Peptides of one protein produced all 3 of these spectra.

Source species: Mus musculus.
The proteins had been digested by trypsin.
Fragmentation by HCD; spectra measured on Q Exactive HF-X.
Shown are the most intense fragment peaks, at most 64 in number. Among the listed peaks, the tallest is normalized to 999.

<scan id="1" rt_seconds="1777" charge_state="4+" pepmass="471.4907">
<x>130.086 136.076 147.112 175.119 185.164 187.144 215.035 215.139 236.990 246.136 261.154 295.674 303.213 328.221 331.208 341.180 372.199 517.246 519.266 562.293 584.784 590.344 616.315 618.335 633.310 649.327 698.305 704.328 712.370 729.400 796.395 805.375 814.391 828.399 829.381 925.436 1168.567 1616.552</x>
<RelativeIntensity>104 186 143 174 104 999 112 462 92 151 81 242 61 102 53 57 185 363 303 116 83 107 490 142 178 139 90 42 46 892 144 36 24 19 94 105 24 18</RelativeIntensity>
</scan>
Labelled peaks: 130.086 [y1-NH3], 147.112 [y1], 303.213 [y2], 341.180 [PDK internal], 372.199 [b3], 519.266 [b4], 562.293 [y5], 584.784 [y10²⁺], 590.344 [a5], 618.335 [b5], 633.310 [y11²⁺], 649.327 [y6], 704.328 [PDKEFS internal], 796.395 [y7], 925.436 [y8], 1168.567 [y10]
Candidate peptides:
  TNRFVPDKEFSGSDRK (0.99)

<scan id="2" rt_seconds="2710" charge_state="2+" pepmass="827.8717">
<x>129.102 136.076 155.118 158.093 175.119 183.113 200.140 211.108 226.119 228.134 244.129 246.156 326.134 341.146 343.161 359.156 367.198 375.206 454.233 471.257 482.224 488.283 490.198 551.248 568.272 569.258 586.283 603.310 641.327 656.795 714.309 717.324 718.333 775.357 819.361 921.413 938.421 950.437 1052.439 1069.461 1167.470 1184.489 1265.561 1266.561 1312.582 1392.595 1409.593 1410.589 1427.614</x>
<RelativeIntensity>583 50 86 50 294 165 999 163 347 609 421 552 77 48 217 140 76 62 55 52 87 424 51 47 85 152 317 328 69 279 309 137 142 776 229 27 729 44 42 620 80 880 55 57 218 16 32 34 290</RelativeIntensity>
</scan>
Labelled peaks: 136.076 [Imm-Y], 158.093 [y1-NH3], 175.119 [y1], 200.140 [a2], 211.108 [b2-NH3], 228.134 [b2], 244.129 [DK internal], 246.156 [y2], 326.134 [b3-NH3], 343.161 [b3], 359.156 [DKD internal], 454.233 [b4-NH3], 471.257 [b4], 488.283 [y4], 490.198 [DKDM internal], 568.272 [b5-H2O], 569.258 [b5-NH3], 586.283 [b5], 603.310 [y5], 656.795 [y11²⁺], 714.309 [y12²⁺], 717.324 [b6], 718.333 [y6], 775.357 [y7], 819.361 [precursor-NH3²⁺], 938.421 [y8], 1052.439 [b9], 1069.461 [y9], 1167.470 [b10], 1184.489 [y10], 1312.582 [y11], 1409.593 [b12], 1410.589 [y12-NH3], 1427.614 [y12]
Candidate peptides:
  NLDKDMYGDDLEAR (0.99)

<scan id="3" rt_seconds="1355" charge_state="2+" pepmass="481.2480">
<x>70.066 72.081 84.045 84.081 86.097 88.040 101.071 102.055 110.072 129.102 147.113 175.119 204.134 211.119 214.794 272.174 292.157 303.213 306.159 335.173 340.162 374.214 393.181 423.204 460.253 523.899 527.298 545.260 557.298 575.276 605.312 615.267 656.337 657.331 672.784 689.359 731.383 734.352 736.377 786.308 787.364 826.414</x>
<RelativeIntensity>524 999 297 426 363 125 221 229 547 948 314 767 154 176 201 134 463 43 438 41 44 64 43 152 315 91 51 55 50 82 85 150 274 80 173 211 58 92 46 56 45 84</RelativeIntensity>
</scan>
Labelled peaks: 72.081 [Imm-V], 84.045 [Imm-E-H2O], 102.055 [Imm-E], 175.119 [y1], 211.119 [b2-NH3], 306.159 [y2], 340.162 [b3-NH3], 527.298 [b5], 605.312 [y5], 656.337 [b6], 734.352 [y6]
Candidate peptides:
  AREAVEMR (0.98)

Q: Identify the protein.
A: SNW domain-containing protein 1 (Snw1, Q9CSN1).

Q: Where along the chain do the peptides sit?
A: AREAVEMR (298-305), NLDKDMYGDDLEAR (453-466), TNRFVPDKEFSGSDRK (469-484).

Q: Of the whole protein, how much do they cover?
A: The sequence coverage is 38 of 536 residues, equal to 7%.